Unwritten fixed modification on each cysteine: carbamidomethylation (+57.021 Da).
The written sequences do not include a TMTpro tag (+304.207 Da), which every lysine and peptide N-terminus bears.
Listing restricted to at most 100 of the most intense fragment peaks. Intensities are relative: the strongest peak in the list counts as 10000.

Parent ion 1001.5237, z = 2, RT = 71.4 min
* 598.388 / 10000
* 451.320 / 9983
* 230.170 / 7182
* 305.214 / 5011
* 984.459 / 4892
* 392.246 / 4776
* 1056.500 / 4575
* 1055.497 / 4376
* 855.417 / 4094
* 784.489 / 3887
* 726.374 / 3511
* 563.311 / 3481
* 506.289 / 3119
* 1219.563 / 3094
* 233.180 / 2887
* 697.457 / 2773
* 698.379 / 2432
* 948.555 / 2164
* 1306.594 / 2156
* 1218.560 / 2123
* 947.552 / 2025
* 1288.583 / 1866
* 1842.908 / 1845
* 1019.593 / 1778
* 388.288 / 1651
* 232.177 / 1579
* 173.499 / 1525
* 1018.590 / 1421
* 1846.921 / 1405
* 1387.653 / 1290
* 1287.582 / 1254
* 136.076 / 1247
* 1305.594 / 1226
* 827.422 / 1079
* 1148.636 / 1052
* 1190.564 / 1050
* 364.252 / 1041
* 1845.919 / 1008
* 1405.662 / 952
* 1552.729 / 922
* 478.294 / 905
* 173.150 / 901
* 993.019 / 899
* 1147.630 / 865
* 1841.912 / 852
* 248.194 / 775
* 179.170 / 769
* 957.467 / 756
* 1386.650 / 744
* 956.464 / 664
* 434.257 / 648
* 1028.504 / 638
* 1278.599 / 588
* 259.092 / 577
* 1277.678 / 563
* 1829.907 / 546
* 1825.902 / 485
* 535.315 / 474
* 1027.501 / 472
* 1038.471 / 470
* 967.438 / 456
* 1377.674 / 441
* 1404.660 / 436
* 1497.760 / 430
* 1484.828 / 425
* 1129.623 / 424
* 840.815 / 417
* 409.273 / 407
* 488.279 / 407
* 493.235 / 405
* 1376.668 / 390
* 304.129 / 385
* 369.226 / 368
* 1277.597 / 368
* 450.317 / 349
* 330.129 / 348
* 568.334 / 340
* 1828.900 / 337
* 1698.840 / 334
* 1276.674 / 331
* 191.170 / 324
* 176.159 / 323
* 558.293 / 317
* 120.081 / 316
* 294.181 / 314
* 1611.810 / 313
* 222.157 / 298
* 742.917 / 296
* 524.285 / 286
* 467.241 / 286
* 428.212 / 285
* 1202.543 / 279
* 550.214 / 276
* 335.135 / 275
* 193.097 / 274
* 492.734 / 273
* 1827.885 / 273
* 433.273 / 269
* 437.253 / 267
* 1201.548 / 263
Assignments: 451.320 (y1), 598.388 (y2), 697.457 (y3), 784.489 (y4), 947.552 (y5), 1018.590 (y6), 1147.630 (y7), 1276.674 (y8), 392.246 (b1), 506.289 (b2), 563.311 (b3), 726.374 (b4), 855.417 (b5), 984.459 (b6), 1055.497 (b7), 1218.560 (b8), 1305.594 (b9), 1404.660 (b10), 1129.623 (y7-H2O), 488.279 (b2-H2O), 967.438 (b6-NH3), 1038.471 (b7-NH3), 1287.582 (b9-H2O), 1386.650 (b10-H2O), 364.252 (a1), 478.294 (a2), 535.315 (a3), 698.379 (a4), 827.422 (a5), 956.464 (a6), 1027.501 (a7), 1190.564 (a8), 1277.597 (a9), 1376.668 (a10), 993.019 (p-NH3 2+), 259.092 (EE internal), 330.129 (EEA internal), 335.135 (NGY internal), 120.081 (imm(F)), 136.076 (imm(Y)), 305.214 (whole tag), 948.555 (y5 13C), 957.467 (a6 13C), 1019.593 (y6 13C), 1056.500 (b7 13C), 1148.636 (y7 13C), 1219.563 (b8 13C), 1288.583 (b9-H2O 13C), 1377.674 (a10 13C)
Match: SNGYEEAYSVFK
Confidence: near certain
Molecular formula: C79[13C]14H138N16[15N]4O28; Calculated mass: 2001.0341 Da; Share of listed intensity explained: 71%; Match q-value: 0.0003; From protein: Platelet-activating factor acetylhydrolase IB subunit alpha (Pafah1b1, P63004); Residues: 21-32; Measured neutral mass: 2001.033 Da; Order taken from the database: none

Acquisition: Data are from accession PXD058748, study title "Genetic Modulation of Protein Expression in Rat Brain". This one is from Rattus norvegicus. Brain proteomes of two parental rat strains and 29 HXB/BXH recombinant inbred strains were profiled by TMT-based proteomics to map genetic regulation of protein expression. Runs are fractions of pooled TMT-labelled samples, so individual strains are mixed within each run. Conditions of this sample: material: whole brain. Protein cleavage by trypsin. Fragment spectra were generated by HCD and measured on Orbitrap Fusion.